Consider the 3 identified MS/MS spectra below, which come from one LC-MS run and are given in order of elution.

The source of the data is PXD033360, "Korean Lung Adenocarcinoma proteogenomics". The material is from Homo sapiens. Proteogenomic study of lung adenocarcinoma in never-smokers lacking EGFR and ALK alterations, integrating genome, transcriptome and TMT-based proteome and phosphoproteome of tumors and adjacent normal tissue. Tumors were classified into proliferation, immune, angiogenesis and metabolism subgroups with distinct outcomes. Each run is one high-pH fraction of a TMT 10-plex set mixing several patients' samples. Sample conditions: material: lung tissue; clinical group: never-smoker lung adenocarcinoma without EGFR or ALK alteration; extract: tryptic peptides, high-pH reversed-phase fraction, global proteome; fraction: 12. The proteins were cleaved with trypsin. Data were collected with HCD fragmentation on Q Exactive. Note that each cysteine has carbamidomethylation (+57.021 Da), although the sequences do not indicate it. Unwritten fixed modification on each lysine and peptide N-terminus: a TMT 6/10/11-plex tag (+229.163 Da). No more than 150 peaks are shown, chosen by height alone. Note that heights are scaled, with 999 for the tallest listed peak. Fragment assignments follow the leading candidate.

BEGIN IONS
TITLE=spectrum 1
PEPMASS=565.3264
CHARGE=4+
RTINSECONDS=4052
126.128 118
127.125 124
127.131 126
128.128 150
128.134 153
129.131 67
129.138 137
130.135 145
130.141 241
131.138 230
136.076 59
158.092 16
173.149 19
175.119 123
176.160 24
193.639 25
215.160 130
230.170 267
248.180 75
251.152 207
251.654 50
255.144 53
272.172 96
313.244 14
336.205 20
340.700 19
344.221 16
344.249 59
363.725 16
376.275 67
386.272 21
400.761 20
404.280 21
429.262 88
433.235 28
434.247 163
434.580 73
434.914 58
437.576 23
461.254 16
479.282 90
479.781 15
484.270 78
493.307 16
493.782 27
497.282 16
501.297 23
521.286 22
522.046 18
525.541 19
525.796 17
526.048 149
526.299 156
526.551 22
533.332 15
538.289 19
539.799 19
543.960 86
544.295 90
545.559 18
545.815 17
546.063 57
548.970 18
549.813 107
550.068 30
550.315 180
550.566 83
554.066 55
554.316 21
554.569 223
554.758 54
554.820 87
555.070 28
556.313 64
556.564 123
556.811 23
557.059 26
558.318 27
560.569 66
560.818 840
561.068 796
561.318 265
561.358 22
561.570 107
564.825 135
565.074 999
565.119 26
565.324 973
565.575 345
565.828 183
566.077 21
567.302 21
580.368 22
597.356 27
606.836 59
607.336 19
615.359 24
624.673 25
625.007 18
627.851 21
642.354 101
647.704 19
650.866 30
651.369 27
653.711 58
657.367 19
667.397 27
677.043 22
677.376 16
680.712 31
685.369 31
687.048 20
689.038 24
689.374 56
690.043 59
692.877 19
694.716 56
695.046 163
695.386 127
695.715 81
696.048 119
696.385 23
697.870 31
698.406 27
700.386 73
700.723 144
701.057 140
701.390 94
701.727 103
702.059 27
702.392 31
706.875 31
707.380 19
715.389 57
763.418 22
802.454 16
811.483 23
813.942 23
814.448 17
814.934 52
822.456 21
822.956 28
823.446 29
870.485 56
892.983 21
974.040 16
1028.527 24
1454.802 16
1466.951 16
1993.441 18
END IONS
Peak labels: 175.119 -> y1 +R, 272.172 -> y2 +P, 429.262 -> y5^2+ +NNK, 493.782 -> y6^2+ +E, 650.866 -> y9^2+ +ASR, 434.247 -> y9^3+, 715.389 -> y10^2+ +E, 822.456 -> y12^2+ +TL, 624.673 -> y14^3+ +DI, 386.272 -> b1 +R, 193.639 -> b1^2+, 501.297 -> b2 +D, 251.152 -> b2^2+, 479.282 -> b6^2+, 558.318 -> b8^2+ +AS, 814.934 -> b12^2+, 158.092 -> y1-17, 255.144 -> y2-17, 363.725 -> y4-17^2+, 606.836 -> y8-17^2+, 642.354 -> y9-17^2+, 706.875 -> y10-17^2+, 763.418 -> y11-17^2+, 813.942 -> y12-17^2+, 870.485 -> y13-17^2+, 484.270 -> b2-17, 597.356 -> b3-17, 698.406 -> b4-17, 811.483 -> b5-17, 627.851 -> b9-17^2+, 560.569 -> parent-18^4+, 560.818 -> parent-17^4+, 565.074 -> parent^4+, 230.170 -> tag ion, 126.128 -> reporter, 127.125 -> reporter, 127.131 -> reporter, 128.128 -> reporter, 128.134 -> reporter, 129.131 -> reporter, 129.138 -> reporter, 130.135 -> reporter, 130.141 -> reporter, 131.138 -> reporter, 251.654 -> b2^2+ M+1, 434.580 -> y9^3+ M+1, 434.914 -> y9^3+ M+2, 479.781 -> b6^2+ M+1, 561.068 -> parent-17^4+ M+1, 561.318 -> parent-17^4+ M+2, 561.570 -> parent-17^4+ M+3, 565.324 -> parent^4+ M+1, 565.575 -> parent^4+ M+2, 565.828 -> parent^4+ M+3, 607.336 -> y8-17^2+ M+1, 625.007 -> y14^3+ M+1, 651.369 -> y9^2+ M+1, 707.380 -> y10-17^2+ M+1, 814.448 -> y12-17^2+ M+1, 822.956 -> y12^2+ M+1
ID: RDITLEASRENNKPR picked at isotope +1
Est. probability: 0.99
Elemental formula: C89[13C]8H167N29[15N]2O30

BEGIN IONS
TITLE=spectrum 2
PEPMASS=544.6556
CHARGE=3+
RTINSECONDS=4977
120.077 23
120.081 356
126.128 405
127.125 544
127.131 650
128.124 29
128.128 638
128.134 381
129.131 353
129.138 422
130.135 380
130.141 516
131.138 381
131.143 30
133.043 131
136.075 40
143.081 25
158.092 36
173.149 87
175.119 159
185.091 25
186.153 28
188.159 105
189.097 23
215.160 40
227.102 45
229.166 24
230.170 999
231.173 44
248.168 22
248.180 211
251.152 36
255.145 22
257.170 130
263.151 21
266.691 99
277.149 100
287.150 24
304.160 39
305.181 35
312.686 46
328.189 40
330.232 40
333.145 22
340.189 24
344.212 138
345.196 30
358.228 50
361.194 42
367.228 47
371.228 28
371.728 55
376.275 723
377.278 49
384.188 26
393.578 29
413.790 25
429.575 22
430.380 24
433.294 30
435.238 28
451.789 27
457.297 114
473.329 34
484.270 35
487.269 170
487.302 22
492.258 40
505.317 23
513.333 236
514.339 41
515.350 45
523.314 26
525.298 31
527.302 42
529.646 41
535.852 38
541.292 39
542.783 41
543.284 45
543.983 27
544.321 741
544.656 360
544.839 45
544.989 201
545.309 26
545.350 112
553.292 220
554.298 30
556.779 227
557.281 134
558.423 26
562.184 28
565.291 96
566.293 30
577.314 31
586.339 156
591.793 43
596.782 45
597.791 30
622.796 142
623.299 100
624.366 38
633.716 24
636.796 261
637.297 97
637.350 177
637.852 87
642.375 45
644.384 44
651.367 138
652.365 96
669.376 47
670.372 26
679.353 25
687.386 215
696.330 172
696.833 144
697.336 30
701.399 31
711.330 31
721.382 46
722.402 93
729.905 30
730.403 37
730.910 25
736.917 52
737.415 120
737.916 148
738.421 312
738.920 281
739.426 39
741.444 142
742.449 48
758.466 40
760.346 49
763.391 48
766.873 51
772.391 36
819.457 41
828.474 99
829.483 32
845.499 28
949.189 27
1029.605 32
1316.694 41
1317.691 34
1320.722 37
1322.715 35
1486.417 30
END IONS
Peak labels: 376.275 -> y1 +K, 266.691 -> y2^2+ +R, 758.466 -> y4 +PE, 845.499 -> y5 +S, 523.314 -> y7^2+ +TV, 644.384 -> y9^2+ +LE, 344.212 -> b1 +N, 457.297 -> b2 +L, 586.339 -> b3 +E, 687.386 -> b4 +T, 515.350 -> y2-17, 741.444 -> y4-17, 371.228 -> y4-17^2+, 828.474 -> y5-17, 669.376 -> b4-18, 544.321 -> parent^3+, 230.170 -> tag ion, 126.128 -> reporter, 127.125 -> reporter, 127.131 -> reporter, 128.124 -> reporter, 128.128 -> reporter, 128.134 -> reporter, 129.131 -> reporter, 129.138 -> reporter, 130.135 -> reporter, 130.141 -> reporter, 131.138 -> reporter, 131.143 -> reporter, 231.173 -> tag ion M+1, 371.728 -> y4-17^2+ M+1, 377.278 -> y1 M+1, 544.656 -> parent^3+ M+1, 544.989 -> parent^3+ M+2, 742.449 -> y4-17 M+1, 829.483 -> y5-17 M+1
ID: NLETVSPERK picked at isotope +1
Est. probability: 0.99
Elemental formula: C65[13C]8H125N17[15N]2O22

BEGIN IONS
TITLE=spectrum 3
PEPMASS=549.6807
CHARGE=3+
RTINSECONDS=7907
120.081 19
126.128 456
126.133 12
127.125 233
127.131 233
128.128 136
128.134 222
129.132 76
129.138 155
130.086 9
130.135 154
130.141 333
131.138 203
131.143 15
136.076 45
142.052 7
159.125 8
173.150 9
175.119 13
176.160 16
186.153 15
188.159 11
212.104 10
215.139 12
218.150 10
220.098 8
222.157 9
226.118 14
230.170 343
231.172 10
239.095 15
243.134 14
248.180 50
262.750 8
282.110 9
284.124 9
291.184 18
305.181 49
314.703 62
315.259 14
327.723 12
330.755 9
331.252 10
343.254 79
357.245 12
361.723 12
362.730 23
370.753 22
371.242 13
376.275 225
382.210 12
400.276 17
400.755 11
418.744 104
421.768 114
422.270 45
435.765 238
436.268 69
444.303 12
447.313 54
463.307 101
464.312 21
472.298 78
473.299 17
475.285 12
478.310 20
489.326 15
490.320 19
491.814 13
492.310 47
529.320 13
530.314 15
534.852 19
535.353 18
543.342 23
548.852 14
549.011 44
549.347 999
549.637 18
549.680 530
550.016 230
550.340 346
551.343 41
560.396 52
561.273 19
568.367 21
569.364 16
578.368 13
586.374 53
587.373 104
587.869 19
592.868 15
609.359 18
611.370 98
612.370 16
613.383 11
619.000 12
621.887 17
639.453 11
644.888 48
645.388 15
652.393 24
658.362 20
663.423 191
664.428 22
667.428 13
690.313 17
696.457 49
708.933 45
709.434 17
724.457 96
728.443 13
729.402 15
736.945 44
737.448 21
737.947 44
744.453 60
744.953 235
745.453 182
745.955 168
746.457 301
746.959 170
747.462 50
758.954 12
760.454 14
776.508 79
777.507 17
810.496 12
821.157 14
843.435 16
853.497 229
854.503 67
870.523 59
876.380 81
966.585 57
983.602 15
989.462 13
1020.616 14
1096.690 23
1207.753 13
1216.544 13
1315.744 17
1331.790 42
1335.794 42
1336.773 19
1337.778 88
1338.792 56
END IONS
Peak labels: 376.275 -> y1 +K, 463.307 -> y2 +S, 663.423 -> y4 +LS, 776.508 -> y5 +I, 652.393 -> y9^2+, 343.254 -> b1 +L, 472.298 -> b2 +E, 314.703 -> b3^2+ +R, 371.242 -> b4^2+ +L, 870.523 -> b5 +E, 435.765 -> b5^2+, 983.602 -> b6 +I, 492.310 -> b6^2+, 1096.690 -> b7 +L, 611.370 -> b3-17, 724.457 -> b4-17, 362.730 -> b4-17^2+, 853.497 -> b5-17, 966.585 -> b6-17, 315.259 -> a1, 444.303 -> a2, 543.342 -> parent-18^3+, 549.347 -> parent^3+, 230.170 -> tag ion, 126.128 -> reporter, 126.133 -> reporter, 127.125 -> reporter, 127.131 -> reporter, 128.128 -> reporter, 128.134 -> reporter, 129.132 -> reporter, 129.138 -> reporter, 130.135 -> reporter, 130.141 -> reporter, 131.138 -> reporter, 131.143 -> reporter, 231.172 -> tag ion M+1, 436.268 -> b5^2+ M+1, 464.312 -> y2 M+1, 473.299 -> b2 M+1, 549.680 -> parent^3+ M+1, 550.016 -> parent^3+ M+2, 612.370 -> b3-17 M+1, 664.428 -> y4 M+1, 777.507 -> y5 M+1, 854.503 -> b5-17 M+1
ID: LERLEILSSK picked at isotope +1
Est. probability: 0.99
Elemental formula: C68[13C]8H134N16[15N]2O21